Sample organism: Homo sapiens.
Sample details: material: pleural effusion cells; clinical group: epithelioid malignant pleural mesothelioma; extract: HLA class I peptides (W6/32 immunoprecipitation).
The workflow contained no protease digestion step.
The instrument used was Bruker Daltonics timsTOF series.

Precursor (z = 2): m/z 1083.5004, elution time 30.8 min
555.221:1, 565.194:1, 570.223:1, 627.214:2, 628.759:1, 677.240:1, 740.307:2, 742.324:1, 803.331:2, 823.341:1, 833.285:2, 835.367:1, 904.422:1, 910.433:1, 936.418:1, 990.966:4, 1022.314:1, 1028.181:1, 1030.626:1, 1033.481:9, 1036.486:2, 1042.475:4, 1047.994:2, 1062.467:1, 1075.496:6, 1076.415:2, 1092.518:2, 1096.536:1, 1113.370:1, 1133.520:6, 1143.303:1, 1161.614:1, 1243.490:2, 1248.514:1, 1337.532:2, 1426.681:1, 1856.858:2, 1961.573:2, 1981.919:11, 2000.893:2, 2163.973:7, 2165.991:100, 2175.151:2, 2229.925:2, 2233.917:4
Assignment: GQPENNYKTTPPVLDSDGSF [probable]
Modified residues: none; Molecular formula: C94H140N24O35; Theoretical neutral mass: 2164.9913 Da; Mass error: -2.3 ppm; Explained intensity: 64%; Bond coverage: 8 of 19; Observed mass: 2164.986 Da
Peaks accounted for: 627.214 [y6] | 740.307 [y7] | 936.418 [y9] | 1033.481 [y10] | 990.966 [y18^2] | 803.331 [b7] | 1133.520 [b10] | 1426.681 [b13] | 1856.858 [b17] | 2000.893 [b19] | 2165.991 [precursor]